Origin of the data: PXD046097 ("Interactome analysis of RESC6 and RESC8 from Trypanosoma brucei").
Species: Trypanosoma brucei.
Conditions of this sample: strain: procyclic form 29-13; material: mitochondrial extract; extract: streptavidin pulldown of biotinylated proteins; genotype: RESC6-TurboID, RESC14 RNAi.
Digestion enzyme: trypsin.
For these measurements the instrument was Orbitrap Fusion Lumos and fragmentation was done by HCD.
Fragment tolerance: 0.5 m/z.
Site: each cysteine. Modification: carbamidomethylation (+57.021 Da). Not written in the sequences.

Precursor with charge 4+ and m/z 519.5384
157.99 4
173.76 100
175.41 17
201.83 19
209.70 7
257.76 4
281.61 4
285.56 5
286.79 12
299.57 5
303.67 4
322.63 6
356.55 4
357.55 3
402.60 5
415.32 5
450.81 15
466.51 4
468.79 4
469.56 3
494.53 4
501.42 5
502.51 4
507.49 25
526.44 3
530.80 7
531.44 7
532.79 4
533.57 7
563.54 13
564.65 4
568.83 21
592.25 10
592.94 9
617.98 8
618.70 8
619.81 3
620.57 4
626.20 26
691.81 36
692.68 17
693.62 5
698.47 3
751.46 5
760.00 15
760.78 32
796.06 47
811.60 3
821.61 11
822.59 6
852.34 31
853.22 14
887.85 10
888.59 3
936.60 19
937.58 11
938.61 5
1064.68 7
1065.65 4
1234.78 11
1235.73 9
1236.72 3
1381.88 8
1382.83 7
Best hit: TVTALAHFGLKDEELFKR
Confidence: almost certain
PTMs: none
Molecular formula: C95H151N25O27
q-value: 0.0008
Source protein: RNA-editing substrate-binding complex 6 protein domain-containing protein (Tb05.26K5.120, Q57ZX7)
Location: 375-392
Taxon: Trypanosoma brucei
Precursor neutral mass: 2074.124 Da
Order taken from the database: T1-T3, L5-A6, G9-L10, L15-K17
Ions assigned: 175.41 is y1, 468.79 is y7++, 563.54 is y4, 564.65 is y4 M+1, 617.98 is y10++, 691.81 is y11++, 760.00 is y12++, 821.61 is y6, 822.59 is y6 M+1, 852.34 is y14++, 887.85 is y15++, 936.60 is y7, 937.58 is y7 M+1, 1064.68 is y8, 1065.65 is y8 M+1, 1234.78 is y10, 1235.73 is y10 M+1, 1381.88 is y11, 1382.83 is y11 M+1